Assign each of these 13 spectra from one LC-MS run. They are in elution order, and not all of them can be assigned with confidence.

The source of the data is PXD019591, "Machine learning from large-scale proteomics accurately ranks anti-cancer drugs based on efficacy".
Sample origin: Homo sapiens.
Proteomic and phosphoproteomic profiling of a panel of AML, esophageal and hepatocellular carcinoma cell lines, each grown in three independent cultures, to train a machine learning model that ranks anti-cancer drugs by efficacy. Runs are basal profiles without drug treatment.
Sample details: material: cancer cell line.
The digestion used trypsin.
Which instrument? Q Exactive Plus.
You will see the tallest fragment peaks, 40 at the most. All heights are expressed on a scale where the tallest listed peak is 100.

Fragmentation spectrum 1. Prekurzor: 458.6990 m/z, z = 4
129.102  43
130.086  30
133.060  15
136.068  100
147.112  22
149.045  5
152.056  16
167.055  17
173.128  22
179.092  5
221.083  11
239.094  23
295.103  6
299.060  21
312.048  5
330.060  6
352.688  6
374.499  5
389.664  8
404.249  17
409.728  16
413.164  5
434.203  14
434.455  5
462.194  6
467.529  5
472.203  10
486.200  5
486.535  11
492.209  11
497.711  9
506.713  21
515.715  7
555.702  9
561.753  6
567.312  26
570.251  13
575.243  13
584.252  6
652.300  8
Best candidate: HS(+79.97)GSDRSSFSHYSGLK
Conf.: about even, 40%
Alternatives: HSGSDRSS(+79.97)FSHYSGLK - less likely, 20%; HSGSDRS(+79.97)SFSHYSGLK - less likely, 15%; HSGS(+79.97)DRSSFSHYSGLK - less likely, 10%
Peak assignments under the best match: 129.102: y1-H2O; 130.086: y1-NH3; 147.112: y1; 352.688: y6^2+; 404.249: y4; 434.203: p-H3PO4^4+; 434.455: p-H3PO4^4+ M+1; 472.203: b9-H3PO4^2+; 515.715: b10-H3PO4^2+; 555.702: b10-H2O^2+; 567.312: y5; 584.252: b11-H3PO4^2+

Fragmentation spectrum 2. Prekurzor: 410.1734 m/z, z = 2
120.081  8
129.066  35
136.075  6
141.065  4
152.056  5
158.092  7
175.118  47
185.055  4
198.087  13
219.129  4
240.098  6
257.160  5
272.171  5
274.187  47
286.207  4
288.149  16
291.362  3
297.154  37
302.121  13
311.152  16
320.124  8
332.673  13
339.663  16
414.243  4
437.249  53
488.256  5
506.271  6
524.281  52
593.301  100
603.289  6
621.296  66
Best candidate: GAS(+79.97)SYVR
Conf.: almost certain, 98%
Matched intensity: 69%
Order taken from the database: G1-A2
Peak assignments: 129.066: b2; 136.075: imm. Y; 158.092: y1-NH3; 175.118: y1; 198.087: b3-H3PO4; 257.160: y2-NH3; 274.187: y2; 297.154: y5-H3PO4^2+; 332.673: y6-H3PO4^2+; 437.249: y3; 506.271: y4-H2O; 524.281: y4; 593.301: y5-H3PO4

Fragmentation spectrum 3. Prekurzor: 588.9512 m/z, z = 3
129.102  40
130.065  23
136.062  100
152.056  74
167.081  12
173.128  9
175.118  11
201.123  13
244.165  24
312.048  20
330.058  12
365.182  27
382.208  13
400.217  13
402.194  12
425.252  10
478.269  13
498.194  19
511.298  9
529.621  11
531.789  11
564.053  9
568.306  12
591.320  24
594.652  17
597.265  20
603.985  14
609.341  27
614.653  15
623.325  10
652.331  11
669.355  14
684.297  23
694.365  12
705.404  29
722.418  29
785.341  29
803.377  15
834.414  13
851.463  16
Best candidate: KAPAGPSLEETSVSS(+79.97)PK
Conf.: highly likely, 85%
Alternatives: KAPAGPSLEETSVS(+79.97)SPK - less likely, 15%
Matched intensity: 37%
Order taken from the database: K1-G5, P6-S7, S14-S15, P16-K17
Peak assignments under the best match: 129.102: y1-H2O; 244.165: y2; 400.217: y4-H3PO4; 425.252: b5; 498.194: y4; 591.320: b7-H2O; 597.265: y5; 609.341: b7; 684.297: y6; 705.404: b8-NH3; 722.418: b8; 785.341: y7; 851.463: b9

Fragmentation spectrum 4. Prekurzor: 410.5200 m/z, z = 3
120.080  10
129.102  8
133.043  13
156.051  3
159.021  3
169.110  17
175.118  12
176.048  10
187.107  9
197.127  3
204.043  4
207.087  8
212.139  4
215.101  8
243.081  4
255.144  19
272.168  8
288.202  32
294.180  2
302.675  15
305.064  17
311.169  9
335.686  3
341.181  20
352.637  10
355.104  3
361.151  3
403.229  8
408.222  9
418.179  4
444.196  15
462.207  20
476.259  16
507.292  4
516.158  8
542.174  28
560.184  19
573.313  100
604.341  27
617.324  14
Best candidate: HS(+79.97)PTGPPGFPR
Conf.: almost certain, 98%
Matched intensity: 50%
Order taken from the database: H1-S2, P3-G5, G8-F9
Peak assignments: 120.080: imm. F; 175.118: y1; 207.087: b2-H3PO4; 243.081: b4-H2O^2+; 255.144: y2-NH3; 272.168: y2; 305.064: b2; 335.686: y6^2+; 462.207: b5-H3PO4; 476.259: y4; 542.174: b5-H2O; 560.184: b5; 573.313: y5

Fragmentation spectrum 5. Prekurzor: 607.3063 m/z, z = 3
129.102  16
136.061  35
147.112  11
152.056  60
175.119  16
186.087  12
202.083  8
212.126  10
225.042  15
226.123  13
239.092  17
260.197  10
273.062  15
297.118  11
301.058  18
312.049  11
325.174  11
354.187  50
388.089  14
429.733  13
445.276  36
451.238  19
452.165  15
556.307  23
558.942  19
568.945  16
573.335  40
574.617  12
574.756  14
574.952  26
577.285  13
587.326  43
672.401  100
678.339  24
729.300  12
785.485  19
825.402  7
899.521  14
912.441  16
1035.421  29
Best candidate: ARGS(+79.97)PPTSSNIVQGQIK
Conf.: almost certain, 99%
Matched intensity: 52%
Order taken from the database: A1-S4, P5-S9, G14-Q15
Peak assignments: 129.102: y1-H2O; 147.112: y1; 186.087: internal QG; 202.083: internal SN; 226.123: b5-H3PO4^2+; 260.197: y2; 325.174: b7-H3PO4^2+; 354.187: b4-H3PO4; 445.276: y4; 451.238: b5-H3PO4; 452.165: b4; 556.307: y5-NH3; 573.335: y5; 574.756: b11^2+; 672.401: y6; 729.300: b7-H2O; 785.485: y7; 899.521: y8; 1035.421: b10

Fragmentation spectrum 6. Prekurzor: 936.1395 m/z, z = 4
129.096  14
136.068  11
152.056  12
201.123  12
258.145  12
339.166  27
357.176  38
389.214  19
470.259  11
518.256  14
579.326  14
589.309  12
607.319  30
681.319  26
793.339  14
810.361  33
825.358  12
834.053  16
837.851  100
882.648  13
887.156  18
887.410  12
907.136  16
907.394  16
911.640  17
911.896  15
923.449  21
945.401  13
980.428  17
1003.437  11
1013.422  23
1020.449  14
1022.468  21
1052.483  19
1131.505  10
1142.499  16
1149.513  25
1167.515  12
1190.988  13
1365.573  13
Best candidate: EVQIHPDSDQIS(+79.97)GLHGNSFHS(+79.97)EDEIEYENQK
Conf.: about even, 45%
Alternatives: EVQIHPDSDQISGLHGNS(+79.97)FHS(+79.97)EDEIEYENQK - less likely, 30%; EVQIHPDS(+79.97)DQISGLHGNSFHS(+79.97)EDEIEYENQK - less likely, 5%; EVQIHPDSDQIS(+79.97)GLHGNS(+79.97)FHSEDEIEYENQK - less likely, 5%
Peak assignments under the best match: 201.123: a2; 258.145: y2-NH3; 339.166: b3-H2O; 357.176: b3; 389.214: y3; 470.259: b4; 518.256: y4; 579.326: a5; 589.309: b5-H2O; 607.319: b5; 681.319: y5; 793.339: y6-NH3; 810.361: y6; 825.358: y13-H3PO4^2+; 911.640: p-H3PO4^4+; 911.896: p-H3PO4^4+ M+1; 923.449: y7; 1003.437: b9-H2O; 1022.468: b19-H3PO4^2+; 1052.483: y8; 1131.505: b10-H2O; 1149.513: b10; 1167.515: y9; 1365.573: y11-H3PO4

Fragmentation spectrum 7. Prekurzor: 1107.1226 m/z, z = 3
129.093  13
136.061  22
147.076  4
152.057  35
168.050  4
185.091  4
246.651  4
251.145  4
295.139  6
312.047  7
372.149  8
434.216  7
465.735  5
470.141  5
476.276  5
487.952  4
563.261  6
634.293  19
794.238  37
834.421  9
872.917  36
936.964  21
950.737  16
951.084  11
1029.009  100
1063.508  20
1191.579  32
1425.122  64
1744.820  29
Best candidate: S(+79.97)SSQPSSC(+57.02)C(+57.02)SDPSKPGGNVEGATQSLAEQMR
Conf.: less likely, 30%
Alternatives: SSSQPS(+79.97)SC(+57.02)C(+57.02)SDPSKPGGNVEGATQSLAEQMR - less likely, 15%; SSS(+79.97)QPSSC(+57.02)C(+57.02)SDPSKPGGNVEGATQSLAEQMR - less likely, 10%; SS(+79.97)SQPSSC(+57.02)C(+57.02)SDPSKPGGNVEGATQSLAEQMR - less likely, 10%
Peak assignments under the best match: 185.091: internal PS; 372.149: b4-H3PO4; 434.216: y3; 563.261: y4; 634.293: y5; 834.421: y7; 872.917: y17^2+; 936.964: y18^2+; 1029.009: y20^2+; 1063.508: y9; 1191.579: y11; 1744.820: y17

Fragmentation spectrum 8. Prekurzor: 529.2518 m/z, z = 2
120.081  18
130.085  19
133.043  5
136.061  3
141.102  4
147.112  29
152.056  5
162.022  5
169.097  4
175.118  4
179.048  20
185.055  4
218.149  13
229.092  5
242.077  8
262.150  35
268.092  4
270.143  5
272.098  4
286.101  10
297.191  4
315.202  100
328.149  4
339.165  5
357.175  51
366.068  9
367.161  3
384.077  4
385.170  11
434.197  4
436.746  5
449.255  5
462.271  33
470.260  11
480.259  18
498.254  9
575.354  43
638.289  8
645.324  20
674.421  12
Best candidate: S(+79.97)DTVLFPAK
Conf.: highly likely, 90%
Alternatives: SDT(+79.97)VLFPAK - less likely, 10%
Matched intensity: 66%
Order taken from the database: S1-T3
Peak assignments under the best match: 120.081: imm. F; 130.085: y1-NH3; 141.102: internal PA-CO; 147.112: y1; 169.097: internal PA; 185.055: b2-H3PO4; 218.149: y2; 286.101: b3-H3PO4; 297.191: y3-H2O; 315.202: y3; 366.068: b3-H2O; 384.077: b3; 385.170: b4-H3PO4; 436.746: y8-H2O^2+; 462.271: y4; 480.259: p-H3PO4^2+; 498.254: b5-H3PO4; 575.354: y5; 645.324: b6-H3PO4; 674.421: y6

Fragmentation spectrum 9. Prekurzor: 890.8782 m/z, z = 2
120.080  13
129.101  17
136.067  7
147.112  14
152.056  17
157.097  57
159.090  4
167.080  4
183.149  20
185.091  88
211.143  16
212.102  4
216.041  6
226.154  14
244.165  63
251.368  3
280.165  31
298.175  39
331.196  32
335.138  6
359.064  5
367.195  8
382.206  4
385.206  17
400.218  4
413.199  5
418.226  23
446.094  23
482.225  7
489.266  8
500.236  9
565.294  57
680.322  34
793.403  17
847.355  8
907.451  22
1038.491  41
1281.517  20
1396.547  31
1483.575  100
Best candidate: SPLSDY(+79.97)MNLDFSSPK
Conf.: almost certain, 99%
Matched intensity: 94%
Order taken from the database: none
Peak assignments: 120.080: imm. F; 129.101: y1-H2O; 147.112: y1; 157.097: a2; 167.080: b2-H2O; 183.149: internal PL-CO; 185.091: b2; 211.143: internal PL; 216.041: imm. Y(ph); 226.154: y2-H2O; 244.165: y2; 280.165: b3-H2O; 298.175: b3; 331.196: y3; 359.064: internal DY(+79.97); 367.195: b4-H2O; 385.206: b4; 400.218: y4-H2O; 413.199: internal PLSD; 418.226: y4; 446.094: internal SDY(+79.97); 482.225: b5-H2O; 500.236: b5; 565.294: y5; 680.322: y6; 793.403: y7; 847.355: y14^2+; 907.451: y8; 1038.491: y9; 1281.517: y10; 1396.547: y11; 1483.575: y12

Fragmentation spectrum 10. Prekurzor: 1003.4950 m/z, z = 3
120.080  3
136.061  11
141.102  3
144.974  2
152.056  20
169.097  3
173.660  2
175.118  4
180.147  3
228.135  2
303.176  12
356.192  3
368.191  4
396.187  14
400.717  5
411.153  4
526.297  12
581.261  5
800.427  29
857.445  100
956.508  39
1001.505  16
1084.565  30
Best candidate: GLGGLQPAQSPPLS(+79.97)PEDSLGAVGPASLEQR
Conf.: about even, 60%
Alternatives: GLGGLQPAQSPPLSPEDS(+79.97)LGAVGPASLEQR - less likely, 20%; GLGGLQPAQS(+79.97)PPLSPEDSLGAVGPASLEQR - less likely, 10%
Peak assignments under the best match: 141.102: internal PA-CO; 169.097: internal PA; 175.118: y1; 228.135: b3; 303.176: y2; 356.192: internal GGLQ; 400.717: y7^2+; 526.297: b6; 800.427: y7; 857.445: y8; 956.508: y9; 1001.505: y20-H3PO4^2+; 1084.565: y11

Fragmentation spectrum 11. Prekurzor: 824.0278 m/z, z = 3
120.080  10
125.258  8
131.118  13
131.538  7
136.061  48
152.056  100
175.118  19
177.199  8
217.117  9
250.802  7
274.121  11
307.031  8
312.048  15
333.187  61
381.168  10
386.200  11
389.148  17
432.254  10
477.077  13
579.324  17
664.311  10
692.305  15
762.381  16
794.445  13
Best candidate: LC(+57.02)DFGVSGQLIDSM(+15.99)ANS(+79.97)FVGTR
Conf.: highly likely, 85%
Matched intensity: 43%
Order taken from the database: L1-C2, F4-V6, S7-S17, G20-T21
Peak assignments: 120.080: imm. F; 175.118: y1; 274.121: b2; 333.187: y3; 386.200: internal SGQL; 389.148: b3; 432.254: y4; 579.324: y5; 664.311: a6; 692.305: b6; 762.381: y7-H3PO4

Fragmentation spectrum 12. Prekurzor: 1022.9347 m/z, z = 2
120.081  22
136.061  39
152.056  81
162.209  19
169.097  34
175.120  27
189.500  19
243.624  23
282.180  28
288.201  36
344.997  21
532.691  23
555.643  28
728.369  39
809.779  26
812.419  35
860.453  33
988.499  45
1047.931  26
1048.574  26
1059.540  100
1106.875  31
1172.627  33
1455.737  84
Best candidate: S(+79.97)SS(+79.97)PAPADIAQTVQEDLR
Conf.: about even, 45%
Alternatives: SS(+79.97)S(+79.97)PAPADIAQTVQEDLR - less likely, 30%; S(+79.97)S(+79.97)SPAPADIAQTVQEDLR - less likely, 15%
Peak assignments under the best match: 169.097: internal PA; 175.120: y1; 288.201: y2; 728.369: y13^2+; 812.419: y15^2+; 860.453: y7; 988.499: y8; 1059.540: y9; 1172.627: y10; 1455.737: y13

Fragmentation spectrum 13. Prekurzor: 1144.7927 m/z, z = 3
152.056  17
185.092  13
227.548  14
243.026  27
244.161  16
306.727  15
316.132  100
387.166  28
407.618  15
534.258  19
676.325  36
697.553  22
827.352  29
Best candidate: (+42.01)-AAMAPGGSGSGGGVNPFLS(+79.97)DSDEDDDEVAATEER
Conf.: less likely, 15%
Alternatives: (+42.01)-AAMAPGGSGSGGGVNPFLSDS(+79.97)DEDDDEVAATEER - less likely, 15%; (+42.01)-AAMAPGGS(+79.97)GSGGGVNPFLSDSDEDDDEVAATEER - less likely, 15%; (+42.01)-AAMAPGGSGS(+79.97)GGGVNPFLSDSDEDDDEVAATEER - less likely, 15%
Peak assignments under the best match: 185.092: b2; 316.132: b3; 387.166: b4; 676.325: y6